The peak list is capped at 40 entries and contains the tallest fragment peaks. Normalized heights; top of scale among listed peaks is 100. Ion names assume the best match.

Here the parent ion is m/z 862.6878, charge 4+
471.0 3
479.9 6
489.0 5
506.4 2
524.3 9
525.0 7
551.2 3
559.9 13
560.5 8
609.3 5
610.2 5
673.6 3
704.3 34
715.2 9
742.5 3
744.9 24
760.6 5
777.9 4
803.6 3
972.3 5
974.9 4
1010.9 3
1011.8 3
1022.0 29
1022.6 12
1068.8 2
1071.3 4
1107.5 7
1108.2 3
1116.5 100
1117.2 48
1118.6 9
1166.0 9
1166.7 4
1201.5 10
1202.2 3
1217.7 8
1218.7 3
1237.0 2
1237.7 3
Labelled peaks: y13(2+) = 715.2, y17(2+) = 974.9, y20(2+) = 1116.5, y21(2+) = 1166.0, y22(2+) = 1201.5, y23(2+) = 1237.0, b6 = 760.6, b9(2+) = 524.3, b10 = 1118.6, b10(2+) = 559.9, b11 = 1217.7, b18(2+) = 1010.9, b6-18 = 742.5, b11 iso1 = 1218.7
Proposed sequence: (tmt)-VLSGSSSEAAVPSVC(cam)FLVPPPNQEAQEAVAR and a sodium ion in place of a proton (+21.982 Da), position not fixed by the fragments, probability 40%

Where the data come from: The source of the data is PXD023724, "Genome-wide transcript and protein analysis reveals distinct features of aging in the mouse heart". Species: Mus musculus. Whole hearts lysed in SDS buffer, reduced/alkylated, methanol/chloroform precipitated, Lys-C/trypsin digested, TMT 10-plex labelled, basic reversed-phase fractionated into 24 fractions, LC-MS/MS on Orbitrap Fusion. Sample conditions: strain: Diversity Outbred; material: heart; mixed in run: 10 mice of ages 6, 12 and 18 months, both sexes. Proteins were proteolysed with trypsin. The peptide ions were fragmented by CID; the mass spectrometer was Orbitrap Fusion. The fragment scans are low resolution (about ±0.5 m/z).